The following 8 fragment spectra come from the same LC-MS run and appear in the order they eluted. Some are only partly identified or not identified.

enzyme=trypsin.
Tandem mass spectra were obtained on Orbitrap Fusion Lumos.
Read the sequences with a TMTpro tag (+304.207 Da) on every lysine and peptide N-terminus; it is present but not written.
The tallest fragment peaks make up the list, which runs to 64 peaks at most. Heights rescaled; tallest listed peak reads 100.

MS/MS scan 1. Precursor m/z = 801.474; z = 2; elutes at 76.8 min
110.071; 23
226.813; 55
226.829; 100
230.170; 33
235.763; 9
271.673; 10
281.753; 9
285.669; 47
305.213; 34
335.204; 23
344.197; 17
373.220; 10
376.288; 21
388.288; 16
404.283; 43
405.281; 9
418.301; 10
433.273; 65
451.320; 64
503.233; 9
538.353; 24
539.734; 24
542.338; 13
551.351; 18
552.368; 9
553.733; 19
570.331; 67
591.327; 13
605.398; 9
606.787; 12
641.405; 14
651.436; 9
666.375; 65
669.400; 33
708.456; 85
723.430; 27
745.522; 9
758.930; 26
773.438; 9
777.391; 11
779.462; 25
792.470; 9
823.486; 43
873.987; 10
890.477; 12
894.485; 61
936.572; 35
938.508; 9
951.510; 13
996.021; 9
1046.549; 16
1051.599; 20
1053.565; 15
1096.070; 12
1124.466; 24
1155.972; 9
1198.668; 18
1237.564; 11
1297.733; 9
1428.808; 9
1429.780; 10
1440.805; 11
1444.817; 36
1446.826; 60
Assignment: VFDLN(deam)GISK
Chance of being right: 99%
Modified residues: deamidation on N5 | Molecular formula: C61[13C]14H122N12[15N]4O21 | Explained intensity: 38% | Taxon: Bdellovibrio bacteriovorus
Annotation:
110.071; 23 <none>
226.813; 55 <none>
226.829; 100 <none>
230.170; 33 <none>
235.763; 9 <none>
271.673; 10 <none>
281.753; 9 <none>
285.669; 47 <none>
305.213; 34 <intact tag>
335.204; 23 <none>
344.197; 17 <none>
373.220; 10 <none>
376.288; 21 <a(1)>
388.288; 16 <none>
404.283; 43 <b(1)>
405.281; 9 <none>
418.301; 10 <none>
433.273; 65 <none>
451.320; 64 <y(1)>
503.233; 9 <none>
538.353; 24 <y(2)>
539.734; 24 <none>
542.338; 13 <none>
551.351; 18 <b(2)>
552.368; 9 <none>
553.733; 19 <none>
570.331; 67 <none>
591.327; 13 <y(8)-NH3^2+>
605.398; 9 <none>
606.787; 12 <none>
641.405; 14 <none>
651.436; 9 <y(3)>
666.375; 65 <b(3)>
669.400; 33 <none>
708.456; 85 <y(4)>
723.430; 27 <none>
745.522; 9 <none>
758.930; 26 <none>
773.438; 9 <none>
777.391; 11 <none>
779.462; 25 <b(4)>
792.470; 9 <parent-H2O^2+>
823.486; 43 <y(5)>
873.987; 10 <none>
890.477; 12 <none>
894.485; 61 <b(5)>
936.572; 35 <y(6)>
938.508; 9 <none>
951.510; 13 <b(6)>
996.021; 9 <none>
1046.549; 16 <none>
1051.599; 20 <y(7)>
1053.565; 15 <none>
1096.070; 12 <none>
1124.466; 24 <none>
1155.972; 9 <none>
1198.668; 18 <y(8)>
1237.564; 11 <none>
1297.733; 9 <none>
1428.808; 9 <none>
1429.780; 10 <none>
1440.805; 11 <none>
1444.817; 36 <none>
1446.826; 60 <none>

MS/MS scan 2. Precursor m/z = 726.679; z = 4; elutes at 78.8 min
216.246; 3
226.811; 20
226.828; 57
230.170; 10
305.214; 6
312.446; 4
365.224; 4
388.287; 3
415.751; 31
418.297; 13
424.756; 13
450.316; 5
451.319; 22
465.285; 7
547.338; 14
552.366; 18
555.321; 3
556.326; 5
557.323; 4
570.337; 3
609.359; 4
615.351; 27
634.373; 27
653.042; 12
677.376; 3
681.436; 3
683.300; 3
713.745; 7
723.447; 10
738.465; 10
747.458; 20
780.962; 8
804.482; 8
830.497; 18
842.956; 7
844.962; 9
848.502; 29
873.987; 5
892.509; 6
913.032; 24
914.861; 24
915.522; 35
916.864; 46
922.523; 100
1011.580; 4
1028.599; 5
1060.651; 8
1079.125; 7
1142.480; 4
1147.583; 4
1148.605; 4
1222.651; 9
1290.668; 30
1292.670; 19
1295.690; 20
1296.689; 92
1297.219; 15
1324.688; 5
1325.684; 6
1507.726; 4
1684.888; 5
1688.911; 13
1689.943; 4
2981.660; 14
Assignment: LESITVLPADDKGPVSVTK with a sodium ion in place of a proton (+21.982 Da); the site is not settled
Chance of being right: 90%
Annotation:
216.246; 3 <none>
226.811; 20 <none>
226.828; 57 <none>
230.170; 10 <none>
305.214; 6 <intact tag>
312.446; 4 <none>
365.224; 4 <none>
388.287; 3 <none>
415.751; 31 <none>
418.297; 13 <b(1)>
424.756; 13 <none>
450.316; 5 <none>
451.319; 22 <y(1)>
465.285; 7 <none>
547.338; 14 <b(2)>
552.366; 18 <y(2)>
555.321; 3 <none>
556.326; 5 <none>
557.323; 4 <none>
570.337; 3 <none>
609.359; 4 <none>
615.351; 27 <y(12)^3+>
634.373; 27 <b(3)>
653.042; 12 <y(13)^3+>
677.376; 3 <none>
681.436; 3 <none>
683.300; 3 <none>
713.745; 7 <none>
723.447; 10 <none>
738.465; 10 <y(4)>
747.458; 20 <b(4)>
780.962; 8 <y(9)^2+>
804.482; 8 <none>
830.497; 18 <b(5)-H2O>
842.956; 7 <none>
844.962; 9 <none>
848.502; 29 <b(5)>
873.987; 5 <y(11)^2+>
892.509; 6 <none>
913.032; 24 <none>
914.861; 24 <none>
915.522; 35 <none>
916.864; 46 <none>
922.523; 100 <y(12)^2+>
1011.580; 4 <none>
1028.599; 5 <y(14)^2+>
1060.651; 8 <b(7)>
1079.125; 7 <y(15)^2+>
1142.480; 4 <none>
1147.583; 4 <none>
1148.605; 4 <none>
1222.651; 9 <none>
1290.668; 30 <none>
1292.670; 19 <none>
1295.690; 20 <none>
1296.689; 92 <none>
1297.219; 15 <none>
1324.688; 5 <none>
1325.684; 6 <none>
1507.726; 4 <none>
1684.888; 5 <none>
1688.911; 13 <none>
1689.943; 4 <none>
2981.660; 14 <none>

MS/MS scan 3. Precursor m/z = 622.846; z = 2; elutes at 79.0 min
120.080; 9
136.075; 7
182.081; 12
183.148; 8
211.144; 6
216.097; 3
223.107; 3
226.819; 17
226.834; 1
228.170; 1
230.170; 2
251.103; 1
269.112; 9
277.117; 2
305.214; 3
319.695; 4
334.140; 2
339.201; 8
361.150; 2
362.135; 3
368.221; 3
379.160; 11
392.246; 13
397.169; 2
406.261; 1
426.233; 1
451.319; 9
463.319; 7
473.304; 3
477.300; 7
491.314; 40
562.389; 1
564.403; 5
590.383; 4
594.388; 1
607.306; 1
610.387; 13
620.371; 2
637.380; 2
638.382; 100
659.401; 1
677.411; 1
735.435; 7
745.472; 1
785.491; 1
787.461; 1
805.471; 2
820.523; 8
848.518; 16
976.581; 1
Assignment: SVFPIQSY
Chance of being right: 99%
Modified residues: only the fixed ones | Molecular formula: C53[13C]7H90N10[15N]2O16 | Explained intensity: 79%
Annotation:
120.080; 9 <Imm-F>
136.075; 7 <Imm-Y>
182.081; 12 <y(1)>
183.148; 8 <internal PI-CO>
211.144; 6 <internal PI>
216.097; 3 <internal QS>
223.107; 3 <none>
226.819; 17 <none>
226.834; 1 <none>
228.170; 1 <none>
230.170; 2 <none>
251.103; 1 <y(2)-H2O>
269.112; 9 <y(2)>
277.117; 2 <none>
305.214; 3 <intact tag>
319.695; 4 <none>
334.140; 2 <none>
339.201; 8 <internal PIQ>
361.150; 2 <none>
362.135; 3 <none>
368.221; 3 <none>
379.160; 11 <y(3)-H2O>
392.246; 13 <b(1)>
397.169; 2 <y(3)>
406.261; 1 <none>
426.233; 1 <internal PIQS>
451.319; 9 <none>
463.319; 7 <a(2)>
473.304; 3 <b(2)-H2O>
477.300; 7 <none>
491.314; 40 <b(2)>
562.389; 1 <none>
564.403; 5 <none>
590.383; 4 <none>
594.388; 1 <none>
607.306; 1 <y(5)>
610.387; 13 <a(3)>
620.371; 2 <b(3)-H2O>
637.380; 2 <none>
638.382; 100 <b(3)>
659.401; 1 <none>
677.411; 1 <none>
735.435; 7 <b(4)>
745.472; 1 <none>
785.491; 1 <none>
787.461; 1 <none>
805.471; 2 <none>
820.523; 8 <a(5)>
848.518; 16 <b(5)>
976.581; 1 <b(6)>

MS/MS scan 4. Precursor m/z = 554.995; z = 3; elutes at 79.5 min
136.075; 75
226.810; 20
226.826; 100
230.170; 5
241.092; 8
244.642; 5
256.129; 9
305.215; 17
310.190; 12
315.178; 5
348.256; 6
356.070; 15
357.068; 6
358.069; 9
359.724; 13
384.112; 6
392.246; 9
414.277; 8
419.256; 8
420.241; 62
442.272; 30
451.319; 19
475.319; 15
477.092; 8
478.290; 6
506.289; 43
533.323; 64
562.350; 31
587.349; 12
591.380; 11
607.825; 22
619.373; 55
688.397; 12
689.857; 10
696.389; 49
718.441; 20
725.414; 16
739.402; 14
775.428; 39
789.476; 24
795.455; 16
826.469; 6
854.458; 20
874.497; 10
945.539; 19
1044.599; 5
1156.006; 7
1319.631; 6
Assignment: NSLVAVSTGLLQ(deam)R
Chance of being right: 95%
Modified residues: deamidation on Q12 | Molecular formula: C66[13C]7H128N18[15N]2O23 | Explained intensity: 28% | Taxon: Bdellovibrio bacteriovorus
Annotation:
136.075; 75 <none>
226.810; 20 <none>
226.826; 100 <none>
230.170; 5 <none>
241.092; 8 <none>
244.642; 5 <none>
256.129; 9 <none>
305.215; 17 <intact tag>
310.190; 12 <none>
315.178; 5 <none>
348.256; 6 <none>
356.070; 15 <none>
357.068; 6 <none>
358.069; 9 <none>
359.724; 13 <none>
384.112; 6 <none>
392.246; 9 <none>
414.277; 8 <none>
419.256; 8 <b(1)>
420.241; 62 <none>
442.272; 30 <none>
451.319; 19 <none>
475.319; 15 <none>
477.092; 8 <none>
478.290; 6 <a(2)>
506.289; 43 <b(2)>
533.323; 64 <none>
562.350; 31 <none>
587.349; 12 <y(5)>
591.380; 11 <a(3)>
607.825; 22 <none>
619.373; 55 <b(3)>
688.397; 12 <y(6)>
689.857; 10 <none>
696.389; 49 <none>
718.441; 20 <b(4)>
725.414; 16 <none>
739.402; 14 <none>
775.428; 39 <y(7)>
789.476; 24 <b(5)>
795.455; 16 <none>
826.469; 6 <none>
854.458; 20 <none>
874.497; 10 <y(8)>
945.539; 19 <y(9)>
1044.599; 5 <y(10)>
1156.006; 7 <none>
1319.631; 6 <none>

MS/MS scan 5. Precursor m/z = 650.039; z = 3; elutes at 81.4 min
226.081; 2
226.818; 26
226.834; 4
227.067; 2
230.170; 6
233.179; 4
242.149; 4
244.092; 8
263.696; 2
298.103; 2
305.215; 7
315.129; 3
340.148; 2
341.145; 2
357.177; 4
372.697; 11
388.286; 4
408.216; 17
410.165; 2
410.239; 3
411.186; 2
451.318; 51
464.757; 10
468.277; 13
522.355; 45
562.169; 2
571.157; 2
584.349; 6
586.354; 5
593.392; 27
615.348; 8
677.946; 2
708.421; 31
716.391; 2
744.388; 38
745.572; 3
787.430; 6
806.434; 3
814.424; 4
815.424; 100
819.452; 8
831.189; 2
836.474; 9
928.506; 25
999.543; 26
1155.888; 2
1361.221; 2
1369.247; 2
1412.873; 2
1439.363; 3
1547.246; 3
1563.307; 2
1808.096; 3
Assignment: YFEAIALQDAAK
Chance of being right: 99%
Modified residues: only the fixed ones | Molecular formula: C78[13C]14H144N16[15N]4O25 | Explained intensity: 73% | Taxon: Bdellovibrio bacteriovorus
Annotation:
226.081; 2 <none>
226.818; 26 <none>
226.834; 4 <none>
227.067; 2 <none>
230.170; 6 <none>
233.179; 4 <none>
242.149; 4 <internal LQ>
244.092; 8 <internal QD>
263.696; 2 <none>
298.103; 2 <none>
305.215; 7 <intact tag>
315.129; 3 <internal QDA>
340.148; 2 <none>
341.145; 2 <none>
357.177; 4 <internal LQD>
372.697; 11 <none>
388.286; 4 <none>
408.216; 17 <none>
410.165; 2 <none>
410.239; 3 <none>
411.186; 2 <none>
451.318; 51 <y(1)>
464.757; 10 <none>
468.277; 13 <b(1)>
522.355; 45 <y(2)>
562.169; 2 <none>
571.157; 2 <none>
584.349; 6 <none>
586.354; 5 <none>
593.392; 27 <y(3)>
615.348; 8 <b(2)>
677.946; 2 <none>
708.421; 31 <y(4)>
716.391; 2 <a(3)>
744.388; 38 <b(3)>
745.572; 3 <none>
787.430; 6 <a(4)>
806.434; 3 <none>
814.424; 4 <none>
815.424; 100 <b(4)>
819.452; 8 <y(5)-NH3>
831.189; 2 <none>
836.474; 9 <y(5)>
928.506; 25 <b(5)>
999.543; 26 <b(6)>
1155.888; 2 <none>
1361.221; 2 <none>
1369.247; 2 <none>
1412.873; 2 <none>
1439.363; 3 <none>
1547.246; 3 <none>
1563.307; 2 <none>
1808.096; 3 <none>

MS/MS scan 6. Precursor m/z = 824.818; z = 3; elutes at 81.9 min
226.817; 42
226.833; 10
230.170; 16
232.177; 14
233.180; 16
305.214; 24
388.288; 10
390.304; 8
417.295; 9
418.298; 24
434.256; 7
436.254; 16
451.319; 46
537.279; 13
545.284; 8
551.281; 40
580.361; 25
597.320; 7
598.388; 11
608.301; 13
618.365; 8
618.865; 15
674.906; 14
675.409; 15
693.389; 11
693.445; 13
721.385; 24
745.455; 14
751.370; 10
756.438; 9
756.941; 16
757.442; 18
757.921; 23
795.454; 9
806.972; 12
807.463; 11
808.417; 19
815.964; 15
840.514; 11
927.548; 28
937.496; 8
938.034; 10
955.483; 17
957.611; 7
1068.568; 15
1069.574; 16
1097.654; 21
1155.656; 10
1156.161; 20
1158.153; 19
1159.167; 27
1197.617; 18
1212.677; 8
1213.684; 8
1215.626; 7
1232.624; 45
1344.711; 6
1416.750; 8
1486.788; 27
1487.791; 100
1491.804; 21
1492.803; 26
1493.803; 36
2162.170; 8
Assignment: EYVVKDGDVLFFK at M+1
Chance of being right: 90%
Modified residues: only the fixed ones | Molecular formula: C99[13C]21H186N18[15N]6O30 | Explained intensity: 13% | Taxon: Bdellovibrio bacteriovorus
Annotation:
226.817; 42 <none>
226.833; 10 <none>
230.170; 16 <none>
232.177; 14 <none>
233.180; 16 <none>
305.214; 24 <intact tag>
388.288; 10 <none>
390.304; 8 <none>
417.295; 9 <none>
418.298; 24 <none>
434.256; 7 <b(1)>
436.254; 16 <none>
451.319; 46 <y(1)>
537.279; 13 <none>
545.284; 8 <none>
551.281; 40 <none>
580.361; 25 <none>
597.320; 7 <b(2)>
598.388; 11 <y(2)>
608.301; 13 <none>
618.365; 8 <none>
618.865; 15 <none>
674.906; 14 <none>
675.409; 15 <none>
693.389; 11 <none>
693.445; 13 <none>
721.385; 24 <none>
745.455; 14 <y(3)>
751.370; 10 <none>
756.438; 9 <none>
756.941; 16 <none>
757.442; 18 <none>
757.921; 23 <b(8)^2+>
795.454; 9 <b(4)>
806.972; 12 <none>
807.463; 11 <none>
808.417; 19 <none>
815.964; 15 <none>
840.514; 11 <none>
927.548; 28 <none>
937.496; 8 <none>
938.034; 10 <none>
955.483; 17 <none>
957.611; 7 <y(5)>
1068.568; 15 <none>
1069.574; 16 <none>
1097.654; 21 <none>
1155.656; 10 <none>
1156.161; 20 <none>
1158.153; 19 <none>
1159.167; 27 <none>
1197.617; 18 <none>
1212.677; 8 <none>
1213.684; 8 <none>
1215.626; 7 <none>
1232.624; 45 <none>
1344.711; 6 <none>
1416.750; 8 <none>
1486.788; 27 <none>
1487.791; 100 <none>
1491.804; 21 <none>
1492.803; 26 <none>
1493.803; 36 <none>
2162.170; 8 <none>

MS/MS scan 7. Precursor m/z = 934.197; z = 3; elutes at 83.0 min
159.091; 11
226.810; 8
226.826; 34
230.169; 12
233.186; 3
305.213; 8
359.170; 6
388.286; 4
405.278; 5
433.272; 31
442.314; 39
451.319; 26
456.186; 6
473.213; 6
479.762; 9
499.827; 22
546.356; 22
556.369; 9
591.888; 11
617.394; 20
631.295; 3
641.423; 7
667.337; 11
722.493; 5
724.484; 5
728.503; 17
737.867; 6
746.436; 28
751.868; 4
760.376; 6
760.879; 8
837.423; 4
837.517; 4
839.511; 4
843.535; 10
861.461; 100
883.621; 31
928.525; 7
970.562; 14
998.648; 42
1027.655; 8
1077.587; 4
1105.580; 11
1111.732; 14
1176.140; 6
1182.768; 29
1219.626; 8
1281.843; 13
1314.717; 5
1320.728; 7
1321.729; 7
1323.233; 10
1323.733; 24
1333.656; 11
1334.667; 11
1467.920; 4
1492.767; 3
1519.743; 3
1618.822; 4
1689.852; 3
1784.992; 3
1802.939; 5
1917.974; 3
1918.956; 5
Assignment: QLAEDPFNNWVALN(deam)KK
Chance of being right: 99%
Modified residues: deamidation on N14 | Molecular formula: C110[13C]21H205N25[15N]6O35 | Explained intensity: 68%
Annotation:
159.091; 11 <Imm-W>
226.810; 8 <none>
226.826; 34 <none>
230.169; 12 <none>
233.186; 3 <none>
305.213; 8 <intact tag>
359.170; 6 <internal PFN>
388.286; 4 <none>
405.278; 5 <a(1)>
433.272; 31 <b(1)>
442.314; 39 <y(2)^2+>
451.319; 26 <y(1)>
456.186; 6 <none>
473.213; 6 <internal PFNN>
479.762; 9 <none>
499.827; 22 <y(3)^2+>
546.356; 22 <b(2)>
556.369; 9 <y(4)^2+>
591.888; 11 <y(5)^2+>
617.394; 20 <b(3)>
631.295; 3 <none>
641.423; 7 <y(6)^2+>
667.337; 11 <none>
722.493; 5 <none>
724.484; 5 <none>
728.503; 17 <none>
737.867; 6 <none>
746.436; 28 <b(4)>
751.868; 4 <none>
760.376; 6 <none>
760.879; 8 <none>
837.423; 4 <none>
837.517; 4 <none>
839.511; 4 <none>
843.535; 10 <none>
861.461; 100 <b(5)>
883.621; 31 <y(2)>
928.525; 7 <parent-NH3^3+>
970.562; 14 <y(11)^2+>
998.648; 42 <y(3)>
1027.655; 8 <none>
1077.587; 4 <a(7)>
1105.580; 11 <b(7)>
1111.732; 14 <y(4)>
1176.140; 6 <y(15)-NH3^2+>
1182.768; 29 <y(5)>
1219.626; 8 <b(8)>
1281.843; 13 <y(6)>
1314.717; 5 <none>
1320.728; 7 <none>
1321.729; 7 <none>
1323.233; 10 <none>
1323.733; 24 <none>
1333.656; 11 <none>
1334.667; 11 <none>
1467.920; 4 <y(7)>
1492.767; 3 <none>
1519.743; 3 <b(10)>
1618.822; 4 <b(11)>
1689.852; 3 <b(12)>
1784.992; 3 <none>
1802.939; 5 <b(13)>
1917.974; 3 <b(14)>
1918.956; 5 <none>

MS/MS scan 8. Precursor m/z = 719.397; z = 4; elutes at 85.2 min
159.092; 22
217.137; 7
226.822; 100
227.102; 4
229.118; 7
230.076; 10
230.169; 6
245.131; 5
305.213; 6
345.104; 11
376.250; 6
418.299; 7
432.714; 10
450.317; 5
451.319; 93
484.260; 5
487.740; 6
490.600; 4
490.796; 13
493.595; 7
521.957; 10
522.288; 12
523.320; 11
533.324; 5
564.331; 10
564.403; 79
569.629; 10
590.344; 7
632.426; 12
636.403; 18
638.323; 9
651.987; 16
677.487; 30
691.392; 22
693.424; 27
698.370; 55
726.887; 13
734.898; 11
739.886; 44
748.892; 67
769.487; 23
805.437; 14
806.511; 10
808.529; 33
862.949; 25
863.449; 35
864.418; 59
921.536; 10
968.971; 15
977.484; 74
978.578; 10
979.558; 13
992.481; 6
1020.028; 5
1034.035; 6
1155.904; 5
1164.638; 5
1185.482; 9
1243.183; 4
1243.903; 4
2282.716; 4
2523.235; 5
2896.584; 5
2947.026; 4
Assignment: IITHPNFN(-nh3)GNTLDNDIMLIK
Chance of being right: 35%
Could also be: IITHPNFNGN(-nh3)TLDNDIMLIK (confidence 35%); none of these (confidence 30%)
The peaks do not settle the modification site.
Annotation under the best match:
159.092; 22 <none>
217.137; 7 <internal IM-CO>
226.822; 100 <none>
227.102; 4 <none>
229.118; 7 <internal LD>
230.076; 10 <internal DN>
230.169; 6 <none>
245.131; 5 <internal IM>
305.213; 6 <intact tag>
345.104; 11 <internal DND>
376.250; 6 <none>
418.299; 7 <b(1)>
432.714; 10 <none>
450.317; 5 <none>
451.319; 93 <y(1)>
484.260; 5 <none>
487.740; 6 <none>
490.600; 4 <none>
490.796; 13 <b(6)^2+>
493.595; 7 <none>
521.957; 10 <none>
522.288; 12 <none>
523.320; 11 <none>
533.324; 5 <none>
564.331; 10 <b(7)^2+>
564.403; 79 <y(2)>
569.629; 10 <none>
590.344; 7 <none>
632.426; 12 <b(3)>
636.403; 18 <none>
638.323; 9 <none>
651.987; 16 <none>
677.487; 30 <y(3)>
691.392; 22 <none>
693.424; 27 <none>
698.370; 55 <b(10)^2+>
726.887; 13 <none>
734.898; 11 <none>
739.886; 44 <b(11)-H2O^2+>
748.892; 67 <b(11)^2+>
769.487; 23 <b(4)>
805.437; 14 <b(12)^2+>
806.511; 10 <none>
808.529; 33 <y(4)>
862.949; 25 <b(13)^2+>
863.449; 35 <b(13)^2+ isotope>
864.418; 59 <none>
921.536; 10 <none>
968.971; 15 <b(15)-NH3^2+>
977.484; 74 <b(15)^2+>
978.578; 10 <none>
979.558; 13 <none>
992.481; 6 <none>
1020.028; 5 <none>
1034.035; 6 <b(16)^2+>
1155.904; 5 <none>
1164.638; 5 <none>
1185.482; 9 <none>
1243.183; 4 <none>
1243.903; 4 <none>
2282.716; 4 <none>
2523.235; 5 <none>
2896.584; 5 <none>
2947.026; 4 <none>